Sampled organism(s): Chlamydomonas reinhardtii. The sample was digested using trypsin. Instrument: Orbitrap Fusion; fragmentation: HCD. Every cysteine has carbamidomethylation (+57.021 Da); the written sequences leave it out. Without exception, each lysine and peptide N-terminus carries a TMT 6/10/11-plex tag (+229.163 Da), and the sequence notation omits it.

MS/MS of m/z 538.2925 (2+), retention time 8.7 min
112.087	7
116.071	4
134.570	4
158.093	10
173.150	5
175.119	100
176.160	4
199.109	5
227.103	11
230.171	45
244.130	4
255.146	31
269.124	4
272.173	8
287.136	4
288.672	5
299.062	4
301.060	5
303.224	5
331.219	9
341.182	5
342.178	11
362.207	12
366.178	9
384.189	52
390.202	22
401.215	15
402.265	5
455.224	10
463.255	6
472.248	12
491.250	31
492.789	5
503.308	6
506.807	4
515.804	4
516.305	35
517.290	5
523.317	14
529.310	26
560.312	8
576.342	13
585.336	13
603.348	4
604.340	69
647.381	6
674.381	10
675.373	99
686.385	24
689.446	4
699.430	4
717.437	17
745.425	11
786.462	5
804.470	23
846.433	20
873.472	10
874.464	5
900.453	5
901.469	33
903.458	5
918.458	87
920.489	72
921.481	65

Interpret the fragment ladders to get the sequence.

The 2+ precursor ion, m/z 538.2925, has neutral mass 1074.570 Da.

From the C-terminus, the y series, with water plus one proton (19.018) as its origin:
y1 175.119: +156.101 = R
y3 401.215: +226.096 = a gap consistent with E + P
y4 472.248: +71.033 = A
y5 585.336: +113.088 = L/I
y6 686.385: +101.049 = T
What remains between the final y ion and the whole peptide (MH+)? 389.19 = C(+57.02) with the terminal +229.16

b ions: N-terminus first, starting mass one proton (1.007):
b1 390.202: +389.195 = C(+57.02) with the terminal +229.16
b2 491.250: +101.048 = T
b3 604.340: +113.090 = L/I
b4 675.373: +71.033 = A
b6 901.469: +226.096 = a gap consistent with E + P
Interval from the last b ion to the full peptide (MH+ less H2O): 156.10 = R

Result: CTLA<gap 226.096>R, incomplete where a mass is shown. Read L as L or I.

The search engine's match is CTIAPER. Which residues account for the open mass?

226.096 = PE (calculated 226.095)
Whole peptide: calculated 1074.569 Da, measured 1074.570.

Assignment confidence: confident, 98%
Marked peaks: y1 at 175.12 | y3 at 401.22 | y4 at 472.25 | y5 at 585.34 | y6 at 686.39 | b1 at 390.20 | b2 at 491.25 | b3 at 604.34 | b4 at 675.37 | b6 at 901.47 | y1-NH3 at 158.09 | y2-NH3 at 287.14 | y3-NH3 at 384.19 | y4-NH3 at 455.22 | a1 at 362.21 | a2 at 463.26 | a3 at 576.34 | a4 at 647.38 | a6 at 873.47 | internal PE-CO at 199.11 | internal PE at 227.10 | imm(R-NH3) at 112.09 | intact tag at 230.17